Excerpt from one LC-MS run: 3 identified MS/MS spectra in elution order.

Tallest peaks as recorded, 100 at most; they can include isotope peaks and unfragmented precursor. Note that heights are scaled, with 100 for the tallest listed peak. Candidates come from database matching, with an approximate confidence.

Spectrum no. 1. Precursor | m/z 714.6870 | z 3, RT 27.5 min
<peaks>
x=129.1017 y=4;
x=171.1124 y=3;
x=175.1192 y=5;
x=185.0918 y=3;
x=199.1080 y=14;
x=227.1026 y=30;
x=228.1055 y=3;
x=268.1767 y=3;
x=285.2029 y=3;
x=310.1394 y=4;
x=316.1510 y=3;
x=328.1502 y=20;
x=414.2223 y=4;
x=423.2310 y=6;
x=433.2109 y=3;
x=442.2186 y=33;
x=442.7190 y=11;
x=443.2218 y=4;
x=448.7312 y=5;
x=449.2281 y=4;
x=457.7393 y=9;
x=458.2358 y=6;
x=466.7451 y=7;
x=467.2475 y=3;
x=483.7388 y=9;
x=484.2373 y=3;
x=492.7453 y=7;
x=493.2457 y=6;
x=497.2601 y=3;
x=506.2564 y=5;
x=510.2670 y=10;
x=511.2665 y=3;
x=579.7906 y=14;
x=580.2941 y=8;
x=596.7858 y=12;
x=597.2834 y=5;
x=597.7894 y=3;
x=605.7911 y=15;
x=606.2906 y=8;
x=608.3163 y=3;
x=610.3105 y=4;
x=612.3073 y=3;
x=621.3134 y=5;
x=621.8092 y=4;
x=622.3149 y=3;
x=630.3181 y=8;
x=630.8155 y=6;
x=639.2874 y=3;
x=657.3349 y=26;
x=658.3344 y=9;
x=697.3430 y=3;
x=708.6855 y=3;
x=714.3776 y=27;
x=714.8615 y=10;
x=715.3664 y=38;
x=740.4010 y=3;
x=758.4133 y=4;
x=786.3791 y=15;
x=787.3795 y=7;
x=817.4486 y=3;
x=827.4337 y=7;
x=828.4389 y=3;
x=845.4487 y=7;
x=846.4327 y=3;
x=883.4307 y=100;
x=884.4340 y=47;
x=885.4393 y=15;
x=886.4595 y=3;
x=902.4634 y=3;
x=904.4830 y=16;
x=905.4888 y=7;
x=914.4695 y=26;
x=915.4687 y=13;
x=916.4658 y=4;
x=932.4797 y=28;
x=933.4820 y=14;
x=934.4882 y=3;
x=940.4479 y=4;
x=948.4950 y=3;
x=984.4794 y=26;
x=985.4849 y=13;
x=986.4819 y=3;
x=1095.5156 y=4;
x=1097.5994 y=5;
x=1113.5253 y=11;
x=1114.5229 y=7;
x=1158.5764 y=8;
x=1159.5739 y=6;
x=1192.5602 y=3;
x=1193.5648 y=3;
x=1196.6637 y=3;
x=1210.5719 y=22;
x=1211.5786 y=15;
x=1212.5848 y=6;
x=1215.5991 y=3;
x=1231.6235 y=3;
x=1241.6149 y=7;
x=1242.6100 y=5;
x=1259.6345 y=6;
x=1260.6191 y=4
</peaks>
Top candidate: KRPTSTSSSPETPEFSTFR
Conf.: almost certain
Alternative assignments: none close
Matched intensity: 84%
Neutral mass: 2141.039 Da
Annotated peaks:
int. PT-CO: 171.1124
y1: 175.1192
int. SP: 185.0918
int. PT: 199.1080
int. PE: 227.1026
int. PE+i: 228.1055
b2-NH3: 268.1767
b2: 285.2029
int. PET-H2O: 310.1394
int. PET: 328.1502
b8-H2O^2: 414.2223
y3: 423.2310
y7-H2O^2: 433.2109
y7^2: 442.2186
y7^2+i: 442.7190
y7^2+2i: 443.2218
b9-H2O^2: 457.7393
b9^2: 466.7451
b9^2+i: 467.2475
y8-H2O^2: 483.7388
y8-H2O^2+i: 484.2373
y8^2: 492.7453
y8^2+i: 493.2457
y4: 510.2670
y4+i: 511.2665
b11^2: 579.7906
b11^2+i: 580.2941
y10-H2O^2: 596.7858
y10-H2O^2+i: 597.2834
y10-H2O^2+2i: 597.7894
y10^2: 605.7911
y10^2+i: 606.2906
b12-H2O^2: 621.3134
b12-H2O^2+i: 621.8092
b12-H2O^2+2i: 622.3149
b12^2: 630.3181
b12^2+i: 630.8155
y5: 657.3349
y5+i: 658.3344
parent-H2O^3: 708.6855
b7-H2O: 740.4010
b7: 758.4133
y6: 786.3791
y6+i: 787.3795
a8: 817.4486
b8-H2O: 827.4337
b8-H2O+i: 828.4389
b8: 845.4487
y7: 883.4307
y7+i: 884.4340
y7+2i: 885.4393
a9: 904.4830
a9+i: 905.4888
b9-H2O: 914.4695
b9-H2O+i: 915.4687
b9-H2O+2i: 916.4658
b9: 932.4797
b9+i: 933.4820
b9+2i: 934.4882
y8: 984.4794
y8+i: 985.4849
y8+2i: 986.4819
y9-H2O: 1095.5156
y9: 1113.5253
y9+i: 1114.5229
b11: 1158.5764
b11+i: 1159.5739
y10-H2O: 1192.5602
y10-H2O+i: 1193.5648
y10: 1210.5719
y10+i: 1211.5786
y10+2i: 1212.5848
a12: 1231.6235
b12-H2O: 1241.6149
b12-H2O+i: 1242.6100
b12: 1259.6345

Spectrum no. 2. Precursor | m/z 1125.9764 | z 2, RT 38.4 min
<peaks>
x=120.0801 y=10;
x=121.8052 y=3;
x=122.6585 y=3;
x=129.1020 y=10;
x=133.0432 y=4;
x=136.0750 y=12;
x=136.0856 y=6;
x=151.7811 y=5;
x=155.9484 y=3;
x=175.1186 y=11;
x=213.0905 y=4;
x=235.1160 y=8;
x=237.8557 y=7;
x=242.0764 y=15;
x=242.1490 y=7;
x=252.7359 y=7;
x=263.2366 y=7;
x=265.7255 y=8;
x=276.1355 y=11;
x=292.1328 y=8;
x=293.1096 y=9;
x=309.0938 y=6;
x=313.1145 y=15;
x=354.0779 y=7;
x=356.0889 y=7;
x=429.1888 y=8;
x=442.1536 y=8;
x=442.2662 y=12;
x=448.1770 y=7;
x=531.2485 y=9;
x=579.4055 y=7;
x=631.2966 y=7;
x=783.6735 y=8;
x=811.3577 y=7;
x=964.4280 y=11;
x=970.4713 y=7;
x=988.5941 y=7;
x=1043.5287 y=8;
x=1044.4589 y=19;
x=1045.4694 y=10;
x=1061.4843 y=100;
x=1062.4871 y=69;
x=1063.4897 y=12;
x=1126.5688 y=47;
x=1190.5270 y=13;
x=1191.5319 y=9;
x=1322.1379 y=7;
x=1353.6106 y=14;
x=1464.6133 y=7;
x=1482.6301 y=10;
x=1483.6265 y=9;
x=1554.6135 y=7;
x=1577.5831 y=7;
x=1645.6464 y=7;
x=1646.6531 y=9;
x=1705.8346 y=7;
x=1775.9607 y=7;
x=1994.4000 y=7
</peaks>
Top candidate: DGSAFQYEYEPPC(cam)TSLC(cam)AR
Conf.: highly likely
Alternative assignments: none close
Matched intensity: 55%
Neutral mass: 2249.938 Da
Annotated peaks:
Imm-F: 120.0801
Imm-C(cam): 133.0432
Imm-Y: 136.0750
y1: 175.1186
b3-H2O: 242.0764
int. FQ: 276.1355
b4-H2O: 313.1145
y9^2: 531.2485
y8: 964.4280
y9-NH3: 1044.4589
y9-NH3+i: 1045.4694
y9: 1061.4843
y9+i: 1062.4871
y9+2i: 1063.4897
y10: 1190.5270
y10+i: 1191.5319
y12-H2O: 1464.6133
y12: 1482.6301
y12+i: 1483.6265
b14: 1645.6464
b14+i: 1646.6531

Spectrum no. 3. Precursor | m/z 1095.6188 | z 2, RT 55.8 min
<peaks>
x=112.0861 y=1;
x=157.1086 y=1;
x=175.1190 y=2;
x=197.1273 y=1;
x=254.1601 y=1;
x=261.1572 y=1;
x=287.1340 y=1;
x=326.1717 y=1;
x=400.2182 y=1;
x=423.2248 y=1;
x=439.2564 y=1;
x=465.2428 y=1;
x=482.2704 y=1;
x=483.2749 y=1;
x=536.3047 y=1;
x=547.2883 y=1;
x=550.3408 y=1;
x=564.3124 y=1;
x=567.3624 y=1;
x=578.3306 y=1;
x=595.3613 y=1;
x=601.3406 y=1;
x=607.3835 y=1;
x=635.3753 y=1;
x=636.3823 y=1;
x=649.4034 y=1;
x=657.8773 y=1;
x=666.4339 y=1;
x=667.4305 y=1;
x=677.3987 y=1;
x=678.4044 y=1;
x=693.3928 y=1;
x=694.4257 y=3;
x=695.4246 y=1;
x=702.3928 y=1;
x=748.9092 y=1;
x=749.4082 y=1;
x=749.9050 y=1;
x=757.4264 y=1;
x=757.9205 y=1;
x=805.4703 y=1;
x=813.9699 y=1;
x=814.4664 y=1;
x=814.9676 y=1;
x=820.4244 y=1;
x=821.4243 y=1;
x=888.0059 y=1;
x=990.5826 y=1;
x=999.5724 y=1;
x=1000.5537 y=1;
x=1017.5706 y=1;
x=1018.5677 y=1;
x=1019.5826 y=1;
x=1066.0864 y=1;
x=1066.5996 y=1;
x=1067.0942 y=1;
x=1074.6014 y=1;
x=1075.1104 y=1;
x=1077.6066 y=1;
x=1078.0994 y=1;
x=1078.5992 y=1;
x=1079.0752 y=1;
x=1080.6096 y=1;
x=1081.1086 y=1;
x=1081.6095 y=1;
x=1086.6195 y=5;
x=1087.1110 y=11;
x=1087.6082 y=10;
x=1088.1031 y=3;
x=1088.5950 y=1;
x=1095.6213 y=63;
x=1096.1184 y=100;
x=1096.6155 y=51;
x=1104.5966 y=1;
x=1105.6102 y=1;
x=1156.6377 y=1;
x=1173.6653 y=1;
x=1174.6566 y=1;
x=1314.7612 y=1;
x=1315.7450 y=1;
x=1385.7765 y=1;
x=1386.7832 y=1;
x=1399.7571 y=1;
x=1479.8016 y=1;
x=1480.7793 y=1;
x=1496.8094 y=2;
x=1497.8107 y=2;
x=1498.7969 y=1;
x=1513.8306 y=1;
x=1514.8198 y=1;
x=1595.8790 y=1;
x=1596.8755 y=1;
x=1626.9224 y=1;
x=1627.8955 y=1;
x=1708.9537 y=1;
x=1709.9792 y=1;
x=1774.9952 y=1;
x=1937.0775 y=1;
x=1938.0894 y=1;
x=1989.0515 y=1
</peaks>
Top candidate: RPVELVPPESPLAQLFLER
Conf.: almost certain
Alternative assignments: none close
Matched intensity: 97%
Neutral mass: 2189.223 Da
Annotated peaks:
Imm-R-NH3: 112.0861
y1-H2O: 157.1086
y1: 175.1190
int. PV: 197.1273
b2: 254.1601
y2-NH3: 287.1340
int. PVE: 326.1717
y3-NH3: 400.2182
int. VPPE: 423.2248
int. PVEL: 439.2564
b4-NH3: 465.2428
b4: 482.2704
b4+i: 483.2749
y4-NH3: 547.2883
y4: 564.3124
a5: 567.3624
b5-NH3: 578.3306
b5: 595.3613
b11^2: 601.3406
int. PVELVP: 635.3753
int. PVELVP+i: 636.3823
b12^2: 657.8773
a6: 666.4339
y5: 677.3987
y5+i: 678.4044
b13^2: 693.3928
b6: 694.4257
b6+i: 695.4246
y13^2: 748.9092
y13^2+i: 749.4082
y13^2+2i: 749.9050
b14^2: 757.4264
y6: 805.4703
b15^2: 813.9699
b15^2+i: 814.4664
b15^2+2i: 814.9676
b9-H2O: 999.5724
b9-NH3: 1000.5537
b9: 1017.5706
b9+i: 1018.5677
y9: 1086.6195
parent-NH3^2: 1087.1110
parent-NH3^2+i: 1087.6082
parent-NH3^2+2i: 1088.1031
parent^2: 1095.6213
parent^2+i: 1096.1184
parent^2+2i: 1096.6155
b10: 1104.5966
y10-NH3: 1156.6377
y10: 1173.6653
b12: 1314.7612
b13: 1385.7765
b13+i: 1386.7832
y12: 1399.7571
y13-NH3: 1479.8016
y13: 1496.8094
y13+i: 1497.8107
b14: 1513.8306
y14: 1595.8790
y14+i: 1596.8755
b15: 1626.9224
y15: 1708.9537
y17: 1937.0775
y17+i: 1938.0894

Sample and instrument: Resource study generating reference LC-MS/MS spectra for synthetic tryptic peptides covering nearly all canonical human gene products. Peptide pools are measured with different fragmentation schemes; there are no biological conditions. Sample details: run type: standard. Fragmentation was done with HCD. Origin: chemical peptide synthesis.